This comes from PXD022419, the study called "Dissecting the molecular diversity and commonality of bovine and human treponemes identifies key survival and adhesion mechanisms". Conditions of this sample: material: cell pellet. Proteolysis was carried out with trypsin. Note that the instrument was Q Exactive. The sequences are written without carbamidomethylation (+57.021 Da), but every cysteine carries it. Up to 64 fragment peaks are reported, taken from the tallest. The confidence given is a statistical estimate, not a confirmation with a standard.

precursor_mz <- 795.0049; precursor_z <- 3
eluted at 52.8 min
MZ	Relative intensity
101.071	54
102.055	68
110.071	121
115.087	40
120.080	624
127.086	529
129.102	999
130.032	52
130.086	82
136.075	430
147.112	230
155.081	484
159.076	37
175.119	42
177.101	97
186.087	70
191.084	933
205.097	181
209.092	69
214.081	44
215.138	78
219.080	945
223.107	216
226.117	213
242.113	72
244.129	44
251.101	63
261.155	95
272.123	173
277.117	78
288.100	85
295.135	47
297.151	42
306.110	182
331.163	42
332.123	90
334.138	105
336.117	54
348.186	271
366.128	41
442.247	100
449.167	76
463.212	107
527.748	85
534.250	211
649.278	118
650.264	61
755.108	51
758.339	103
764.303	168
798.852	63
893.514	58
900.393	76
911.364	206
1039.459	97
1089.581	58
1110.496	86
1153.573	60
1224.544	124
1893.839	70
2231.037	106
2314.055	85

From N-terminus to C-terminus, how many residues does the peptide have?
The peptide has 21 residues.

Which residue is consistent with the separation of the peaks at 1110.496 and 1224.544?
The separation is 114.048, consistent with asparagine (N) at residue mass 114.043.

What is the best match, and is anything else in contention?
1) M[+15.9949]ASYDGFELENAKFDDADSNK (prob. 99%)

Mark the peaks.
102.055 imm E; 120.080 imm F; 129.102 y1-H2O; 130.086 y1-NH3; 136.075 imm Y; 147.112 y1; 155.081 b2-CH4SO; 159.076 internal-AS; 177.101 internal-GF-CO; 186.087 internal-NA; 191.084 a2; 205.097 internal-GF; 219.080 b2; 223.107 y4-H2O++; 242.113 b3-CH4SO; 244.129 y2-NH3; 251.101 internal-SY; 261.155 y2; 277.117 internal-FE; 288.100 b3-H2O; 306.110 b3; 331.163 y3-NH3; 334.138 internal-GFE; 336.117 internal-YDG; 348.186 y3; 366.128 internal-SYD; 449.167 internal-DGFE; 463.212 y4; 534.250 y5; 649.278 y6; 764.303 y7; 911.364 y8; 1039.459 y9; 1110.496 y10; 1224.544 y11